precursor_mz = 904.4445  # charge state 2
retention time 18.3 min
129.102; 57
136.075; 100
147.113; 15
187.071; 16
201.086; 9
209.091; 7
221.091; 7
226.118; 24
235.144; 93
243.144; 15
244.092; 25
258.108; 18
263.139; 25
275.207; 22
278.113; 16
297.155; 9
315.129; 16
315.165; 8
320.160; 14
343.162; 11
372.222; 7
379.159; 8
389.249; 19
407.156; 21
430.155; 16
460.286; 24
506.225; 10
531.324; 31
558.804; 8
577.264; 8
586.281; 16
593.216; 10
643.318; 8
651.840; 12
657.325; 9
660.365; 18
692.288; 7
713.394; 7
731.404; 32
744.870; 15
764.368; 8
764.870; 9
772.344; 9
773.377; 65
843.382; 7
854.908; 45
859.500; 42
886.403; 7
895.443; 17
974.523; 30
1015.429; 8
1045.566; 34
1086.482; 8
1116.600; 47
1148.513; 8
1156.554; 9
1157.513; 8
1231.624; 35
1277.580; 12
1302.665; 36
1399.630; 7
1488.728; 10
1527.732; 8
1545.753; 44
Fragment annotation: {"147.113": "y1", "275.207": "y2", "389.249": "y3", "460.286": "y4", "531.324": "y5", "660.365": "y6", "731.404": "y7", "859.500": "y8", "974.523": "y9", "1045.566": "y10", "1116.600": "y11", "558.804": "y11++", "1231.624": "y12", "1302.665": "y13", "651.840": "y13++", "1488.728": "y15", "744.870": "y15++", "1545.753": "y16", "773.377": "y16++", "854.908": "y17++", "263.139": "b2", "320.160": "b3", "506.225": "b5", "577.264": "b6", "692.288": "b7", "1148.513": "b12", "1277.580": "b13", "129.102": "y1-H2O", "372.222": "y3-NH3", "713.394": "y7-H2O", "643.318": "y13-NH3++", "1527.732": "y16-H2O", "764.368": "y16-H2O++", "764.870": "y16-NH3++", "235.144": "a2", "895.443": "precursor-H2O++", "187.071": "internal GE", "201.086": "internal EA", "221.091": "internal YG", "243.144": "internal NK", "244.092": "internal GGE", "258.108": "internal GEA", "278.113": "internal YGG", "315.129": "internal GGEA", "315.165": "internal ADK", "343.162": "internal AEAA", "407.156": "internal YGGE", "136.075": "immonium Y"}
Match: VYGGEADAADKAEAANKK [secure, 99%]
Modifications: none
Elemental formula: C76H122N22O29
Monoisotopic mass: 1806.8748 Da
Error: -0.2 ppm
Cleavages seen: 16 of 17
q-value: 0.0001
Species: Escherichia coli
Observed mass: 1806.874 Da

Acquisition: Sampled organism(s): Escherichia coli. Cleavage enzyme: trypsin. The fragmentation method was HCD, and the measurements were made on Q Exactive.